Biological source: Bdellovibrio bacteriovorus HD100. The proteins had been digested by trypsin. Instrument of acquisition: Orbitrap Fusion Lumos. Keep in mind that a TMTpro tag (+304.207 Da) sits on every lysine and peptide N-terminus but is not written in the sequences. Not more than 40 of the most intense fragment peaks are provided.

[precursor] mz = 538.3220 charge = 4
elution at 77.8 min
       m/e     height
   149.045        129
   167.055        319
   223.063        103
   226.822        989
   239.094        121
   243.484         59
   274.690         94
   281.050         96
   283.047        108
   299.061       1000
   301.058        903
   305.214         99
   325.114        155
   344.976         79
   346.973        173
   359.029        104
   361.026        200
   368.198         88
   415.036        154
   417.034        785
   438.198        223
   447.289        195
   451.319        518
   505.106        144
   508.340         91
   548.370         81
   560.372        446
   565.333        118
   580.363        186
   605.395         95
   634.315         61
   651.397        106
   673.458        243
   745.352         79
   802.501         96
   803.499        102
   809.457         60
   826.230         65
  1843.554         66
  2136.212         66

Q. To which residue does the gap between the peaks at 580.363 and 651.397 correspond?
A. Difference 71.034, in line with alanine (A) (residue mass 71.037).

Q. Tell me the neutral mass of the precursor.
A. It comes to 2149.259 Da, via (m/z − 1.00728) × 4.

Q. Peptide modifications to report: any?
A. Modifications to report: none.

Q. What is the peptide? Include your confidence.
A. AALLEQQAVLSAAEK
Confidence: 99%

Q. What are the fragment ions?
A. 305.21 intact tag, 447.29 b2, 451.32 y1, 560.37 b3, 580.36 y2, 651.40 y3, 673.46 b4, 802.50 b5

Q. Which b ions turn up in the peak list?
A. b2, b3, b4 and b5.

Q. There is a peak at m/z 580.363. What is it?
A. At m/z 580.363: y2, corresponding to the last 2 residues (EK), charge 1+.